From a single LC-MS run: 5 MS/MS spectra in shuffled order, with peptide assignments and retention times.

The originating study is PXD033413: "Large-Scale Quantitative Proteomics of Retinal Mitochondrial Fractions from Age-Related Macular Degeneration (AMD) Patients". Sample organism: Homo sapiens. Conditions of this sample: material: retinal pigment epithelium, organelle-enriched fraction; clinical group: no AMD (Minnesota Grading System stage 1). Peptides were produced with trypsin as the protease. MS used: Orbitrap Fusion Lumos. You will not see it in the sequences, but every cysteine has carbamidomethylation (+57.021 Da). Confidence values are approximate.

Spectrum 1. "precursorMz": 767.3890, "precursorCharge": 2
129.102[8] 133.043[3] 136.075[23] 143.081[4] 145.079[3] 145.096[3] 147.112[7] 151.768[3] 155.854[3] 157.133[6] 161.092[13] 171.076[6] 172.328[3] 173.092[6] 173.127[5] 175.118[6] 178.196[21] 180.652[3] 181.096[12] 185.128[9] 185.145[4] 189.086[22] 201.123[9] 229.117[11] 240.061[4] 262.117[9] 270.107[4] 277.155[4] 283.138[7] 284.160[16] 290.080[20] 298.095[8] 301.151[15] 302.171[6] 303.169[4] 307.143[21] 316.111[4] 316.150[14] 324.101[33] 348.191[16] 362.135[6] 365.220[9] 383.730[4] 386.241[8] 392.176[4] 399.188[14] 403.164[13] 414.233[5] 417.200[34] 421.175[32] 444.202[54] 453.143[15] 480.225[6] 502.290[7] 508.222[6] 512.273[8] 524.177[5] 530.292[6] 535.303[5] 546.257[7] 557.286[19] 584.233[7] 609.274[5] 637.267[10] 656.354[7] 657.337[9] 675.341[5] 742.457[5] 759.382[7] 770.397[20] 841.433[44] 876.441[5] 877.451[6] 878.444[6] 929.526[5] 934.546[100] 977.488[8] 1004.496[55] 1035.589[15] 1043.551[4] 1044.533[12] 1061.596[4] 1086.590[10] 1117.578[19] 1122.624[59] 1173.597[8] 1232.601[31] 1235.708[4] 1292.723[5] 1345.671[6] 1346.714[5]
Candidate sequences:
#1 TSLDLYANVIHCK (99%)
Fragment matches:
129.102 y1-H2O
133.043 C(cam) immonium
136.075 Y immonium
147.112 y1
161.092 a2
171.076 b2-H2O
189.086 b2
284.160 b3-H2O
302.171 b3
307.143 y2
316.150 internal SLD
348.191 internal LYA
399.188 b4-H2O
417.200 b4
444.202 y3
512.273 b5-H2O
557.286 y4
656.354 y5
675.341 b6-H2O
770.397 y6
841.433 y7
977.488 b9
1004.496 y8
1117.578 y9
1232.601 y10
Retention time: 69.7 min

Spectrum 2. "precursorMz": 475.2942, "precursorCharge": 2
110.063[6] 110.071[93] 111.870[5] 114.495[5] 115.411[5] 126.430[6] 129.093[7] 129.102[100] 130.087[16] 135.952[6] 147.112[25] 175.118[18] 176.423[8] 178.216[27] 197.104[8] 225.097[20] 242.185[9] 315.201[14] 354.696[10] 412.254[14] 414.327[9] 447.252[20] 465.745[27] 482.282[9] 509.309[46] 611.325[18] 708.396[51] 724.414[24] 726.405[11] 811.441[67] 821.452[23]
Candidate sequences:
#1 KLGAAPPPAK (99%)
Fragment matches:
129.102 y1-H2O
130.087 y1-NH3
147.112 y1
242.185 b2
315.201 y3
412.254 y4
509.309 y5
708.396 y8
Retention time: 22.8 min

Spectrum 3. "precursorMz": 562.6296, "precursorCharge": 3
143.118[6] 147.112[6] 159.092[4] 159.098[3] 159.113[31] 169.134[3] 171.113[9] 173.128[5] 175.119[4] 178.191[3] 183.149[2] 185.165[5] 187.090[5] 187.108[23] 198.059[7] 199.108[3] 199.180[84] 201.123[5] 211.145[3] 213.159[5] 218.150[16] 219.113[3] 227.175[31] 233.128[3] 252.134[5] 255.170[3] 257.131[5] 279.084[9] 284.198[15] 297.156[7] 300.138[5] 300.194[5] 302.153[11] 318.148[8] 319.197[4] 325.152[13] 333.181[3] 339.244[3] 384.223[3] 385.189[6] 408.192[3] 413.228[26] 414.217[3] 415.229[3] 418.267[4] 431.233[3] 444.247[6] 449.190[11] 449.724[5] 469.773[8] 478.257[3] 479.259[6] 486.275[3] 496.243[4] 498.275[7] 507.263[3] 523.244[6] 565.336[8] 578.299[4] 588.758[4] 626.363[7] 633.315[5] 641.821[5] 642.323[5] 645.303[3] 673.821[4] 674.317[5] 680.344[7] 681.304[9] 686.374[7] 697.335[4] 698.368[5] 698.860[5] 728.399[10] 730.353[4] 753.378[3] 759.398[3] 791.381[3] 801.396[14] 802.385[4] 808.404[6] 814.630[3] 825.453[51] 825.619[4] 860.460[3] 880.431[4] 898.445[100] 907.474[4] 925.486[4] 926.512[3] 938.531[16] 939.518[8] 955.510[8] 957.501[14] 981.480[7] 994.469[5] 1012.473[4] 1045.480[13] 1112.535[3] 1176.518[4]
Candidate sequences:
#1 LILGLMM[+15.9949]PPAHYDAK (99%)
Fragment matches:
147.112 y1
199.180 a2
201.123 y2-NH3
218.150 y2
227.175 b2
284.198 internal ILG
302.153 internal GLM
333.181 y3
449.190 internal GLMM[+15.9949]
449.724 y8++
496.243 y4
523.244 y9++
588.758 y10++
641.821 y12-CH4SO++
642.323 y12-CH4SO++ iso1
645.303 y11++
673.821 y12++
674.317 y12++ iso1
681.304 internal PPAHYD
730.353 y13++
801.396 y7
880.431 y8-H2O
898.445 y8
981.480 y9-CH4SO
1045.480 y9
1176.518 y10
Retention time: 87.1 min

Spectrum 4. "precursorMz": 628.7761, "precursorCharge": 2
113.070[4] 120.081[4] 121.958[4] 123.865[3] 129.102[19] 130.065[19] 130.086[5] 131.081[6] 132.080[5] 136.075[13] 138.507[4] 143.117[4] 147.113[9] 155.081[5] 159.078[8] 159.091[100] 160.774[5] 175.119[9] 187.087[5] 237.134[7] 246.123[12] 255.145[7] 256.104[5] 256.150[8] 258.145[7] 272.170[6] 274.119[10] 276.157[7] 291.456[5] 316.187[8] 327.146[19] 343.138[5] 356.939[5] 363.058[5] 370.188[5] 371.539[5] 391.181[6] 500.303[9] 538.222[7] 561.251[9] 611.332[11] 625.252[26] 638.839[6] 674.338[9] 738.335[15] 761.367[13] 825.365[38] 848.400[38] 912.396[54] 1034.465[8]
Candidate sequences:
#1 ASWSSLSM[+15.9949]DEK (99%)
Fragment matches:
129.102 y1-H2O
130.086 y1-NH3
131.081 a2
147.113 y1
159.078 b2
159.091 W immonium
246.123 internal SW-CO
258.145 y2-H2O
274.119 internal SW
276.157 y2
327.146 b3-H2O
391.181 y3
538.222 y4
561.251 y5-CH4SO
625.252 y5
674.338 y6-CH4SO
738.335 y6
761.367 y7-CH4SO
825.365 y7
848.400 y8-CH4SO
912.396 y8
Retention time: 38.7 min

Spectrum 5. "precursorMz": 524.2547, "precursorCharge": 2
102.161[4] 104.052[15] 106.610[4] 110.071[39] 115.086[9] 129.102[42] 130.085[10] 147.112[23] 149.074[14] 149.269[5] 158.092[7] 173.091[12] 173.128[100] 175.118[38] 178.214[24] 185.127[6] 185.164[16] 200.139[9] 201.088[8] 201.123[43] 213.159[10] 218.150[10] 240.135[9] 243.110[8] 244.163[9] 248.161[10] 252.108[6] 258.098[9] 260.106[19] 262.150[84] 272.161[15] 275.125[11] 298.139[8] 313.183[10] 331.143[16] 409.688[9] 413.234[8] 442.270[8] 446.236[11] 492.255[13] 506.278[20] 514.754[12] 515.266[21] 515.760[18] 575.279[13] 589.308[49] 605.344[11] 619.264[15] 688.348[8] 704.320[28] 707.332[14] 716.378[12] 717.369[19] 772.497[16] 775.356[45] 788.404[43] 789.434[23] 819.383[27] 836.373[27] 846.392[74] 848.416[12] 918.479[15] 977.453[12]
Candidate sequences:
#1 MQAQPPGYR (99%)
Fragment matches:
104.052 M immonium
158.092 y1-NH3
175.118 y1
260.106 b2
331.143 b3
492.255 y4
589.308 y5
717.369 y6
788.404 y7
Retention time: 26.0 min